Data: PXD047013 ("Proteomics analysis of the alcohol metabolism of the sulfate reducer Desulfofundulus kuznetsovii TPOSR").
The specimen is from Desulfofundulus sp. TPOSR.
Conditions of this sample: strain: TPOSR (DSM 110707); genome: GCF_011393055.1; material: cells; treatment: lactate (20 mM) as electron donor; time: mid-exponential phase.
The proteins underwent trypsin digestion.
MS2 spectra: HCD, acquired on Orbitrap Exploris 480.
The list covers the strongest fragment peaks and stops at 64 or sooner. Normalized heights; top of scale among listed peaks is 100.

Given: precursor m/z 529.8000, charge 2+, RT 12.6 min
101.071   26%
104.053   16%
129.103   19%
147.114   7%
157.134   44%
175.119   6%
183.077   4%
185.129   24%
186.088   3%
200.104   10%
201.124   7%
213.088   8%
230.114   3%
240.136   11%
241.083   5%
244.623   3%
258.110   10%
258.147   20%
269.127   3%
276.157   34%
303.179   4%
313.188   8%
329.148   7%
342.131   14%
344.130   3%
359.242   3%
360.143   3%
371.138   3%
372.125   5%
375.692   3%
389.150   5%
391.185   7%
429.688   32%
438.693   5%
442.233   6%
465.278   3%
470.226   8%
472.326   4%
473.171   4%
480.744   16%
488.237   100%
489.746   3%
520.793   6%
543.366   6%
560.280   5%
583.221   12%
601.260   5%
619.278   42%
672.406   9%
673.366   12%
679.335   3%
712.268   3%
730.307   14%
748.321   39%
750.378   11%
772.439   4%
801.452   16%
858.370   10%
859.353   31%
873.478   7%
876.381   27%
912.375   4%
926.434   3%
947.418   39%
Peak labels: y1 = 175.119; y3 = 359.242; y4 = 472.326; y5 = 543.366; y6 = 672.406; y7 = 801.452; y8 2+ = 465.278; b2 = 258.147; b2-H2O = 240.136; parent-H2O 2+ = 520.793
Putative peptide: EKEEAILAR (strong, 90%)
Modified residues: none | Elemental formula: C45H79N13O16 | Calculated monoisotopic mass: 1057.5768 Da | Bond coverage: 7 of 8 | From protein: Endoribonuclease YbeY (ybeY, A0A1M6A8H4) | Residues: 139-147 | Residues whose order the peaks leave open: L7-A8